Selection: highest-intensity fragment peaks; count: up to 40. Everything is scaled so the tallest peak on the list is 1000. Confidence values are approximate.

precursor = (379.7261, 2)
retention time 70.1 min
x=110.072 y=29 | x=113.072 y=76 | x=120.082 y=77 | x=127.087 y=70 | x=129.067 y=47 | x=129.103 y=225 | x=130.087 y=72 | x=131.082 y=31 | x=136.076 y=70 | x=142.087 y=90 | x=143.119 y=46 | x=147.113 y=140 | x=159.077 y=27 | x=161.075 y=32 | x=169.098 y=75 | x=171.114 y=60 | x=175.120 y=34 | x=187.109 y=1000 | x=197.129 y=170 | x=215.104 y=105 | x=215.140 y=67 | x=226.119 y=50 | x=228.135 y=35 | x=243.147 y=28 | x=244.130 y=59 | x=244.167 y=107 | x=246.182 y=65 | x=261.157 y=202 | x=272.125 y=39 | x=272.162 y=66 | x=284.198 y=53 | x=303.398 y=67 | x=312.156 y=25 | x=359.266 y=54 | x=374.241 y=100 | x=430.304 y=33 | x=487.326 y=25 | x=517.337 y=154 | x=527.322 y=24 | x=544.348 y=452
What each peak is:
187.109 a2
544.348 y5
129.103 y1-H2O
261.157 y2
147.113 y1
244.167 y4++
215.104 b2
374.241 y3
130.087 y1-NH3
171.114 int(GL)
244.130 a3
284.198 int(GLL)
143.119 int(GL-CO)
272.125 b3
228.135 int(LN)
243.147 y2-H2O
487.326 y4
527.322 y5-NH3
Proposed sequence: DVGLLNK
Probability: 98%
Chemical formula: C33H59N9O11 | Share of listed intensity explained: 66% | Bond coverage: 5 of 6 | Measured neutral mass: 757.438 Da | Order taken from the database: D1-V2

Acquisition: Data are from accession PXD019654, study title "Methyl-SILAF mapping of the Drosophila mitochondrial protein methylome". The sample comes from Drosophila melanogaster. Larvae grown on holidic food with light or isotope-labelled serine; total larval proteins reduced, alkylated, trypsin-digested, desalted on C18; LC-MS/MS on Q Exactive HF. Proteolysis: trypsin. Peptides were fragmented with HCD.